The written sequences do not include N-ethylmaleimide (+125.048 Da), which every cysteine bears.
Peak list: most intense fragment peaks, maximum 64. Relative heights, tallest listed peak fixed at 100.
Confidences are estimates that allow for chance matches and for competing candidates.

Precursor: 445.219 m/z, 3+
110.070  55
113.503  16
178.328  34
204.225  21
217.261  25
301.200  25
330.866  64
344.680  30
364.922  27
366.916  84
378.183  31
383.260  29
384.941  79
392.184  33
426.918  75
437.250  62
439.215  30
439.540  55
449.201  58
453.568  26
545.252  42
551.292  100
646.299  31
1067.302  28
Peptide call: RMEQTHNYVR (fairly confident)
Modified residues: none; Theoretical neutral mass: 1332.6357 Da; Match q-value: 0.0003; Precursor neutral mass: 1332.635 Da
Labelled peaks: Imm-H (110.070) | y5^2 (344.680) | b6^2 (392.184) | y3 (437.250) | parent-H2O^3 (439.215) | parent-NH3^3 (439.540) | b7^2 (449.201) | b4 (545.252) | y4 (551.292) | b5 (646.299)

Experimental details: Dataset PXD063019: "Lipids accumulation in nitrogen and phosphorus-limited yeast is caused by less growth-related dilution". Species listed for the study: Yarrowia lipolytica and Rhodotorula toruloides. Recorded for this sample: strain: IFO0880; material: cells; method: label-free data-dependent acquisition, Orbitrap Fusion Lumos. Enzymatic digestion was performed using trypsin. These are HCD spectra.